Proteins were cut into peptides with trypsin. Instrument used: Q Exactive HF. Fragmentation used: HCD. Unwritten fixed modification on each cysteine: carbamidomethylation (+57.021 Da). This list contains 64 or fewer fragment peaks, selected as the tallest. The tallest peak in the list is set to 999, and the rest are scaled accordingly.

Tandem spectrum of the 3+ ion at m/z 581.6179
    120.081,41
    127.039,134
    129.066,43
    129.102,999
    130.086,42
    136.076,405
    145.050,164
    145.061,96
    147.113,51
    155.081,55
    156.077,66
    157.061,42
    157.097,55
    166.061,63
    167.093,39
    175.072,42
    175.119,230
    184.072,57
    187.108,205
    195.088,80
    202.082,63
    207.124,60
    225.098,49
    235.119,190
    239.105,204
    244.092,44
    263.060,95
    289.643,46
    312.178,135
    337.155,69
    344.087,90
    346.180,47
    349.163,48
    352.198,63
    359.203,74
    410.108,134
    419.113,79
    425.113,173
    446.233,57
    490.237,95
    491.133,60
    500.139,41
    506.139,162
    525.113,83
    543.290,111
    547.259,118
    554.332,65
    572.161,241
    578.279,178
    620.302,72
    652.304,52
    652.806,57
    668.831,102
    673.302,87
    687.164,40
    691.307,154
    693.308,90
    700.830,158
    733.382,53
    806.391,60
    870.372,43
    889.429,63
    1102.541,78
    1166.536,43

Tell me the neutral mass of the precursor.
Mass (neutral) 1741.832 Da, computed as (m/z − 1.00728) × 3.

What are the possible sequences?
* DVKPHNVM[+15.9949]IDHEHR (very high, 99%)

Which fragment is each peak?
* 175.119 = y1
* 187.108 = a2
* 289.643 = y4^2
* 312.178 = y2
* 346.180 = b6^2
* 578.279 = y4
* 620.302 = y10-CH4SO^2
* 652.304 = y10^2
* 652.806 = y10^2+i
* 668.831 = y11-CH4SO^2
* 693.308 = y5
* 700.830 = y11^2
* 806.391 = y6
* 889.429 = y7-CH4SO
* 1102.541 = y9-CH4SO
* 1166.536 = y9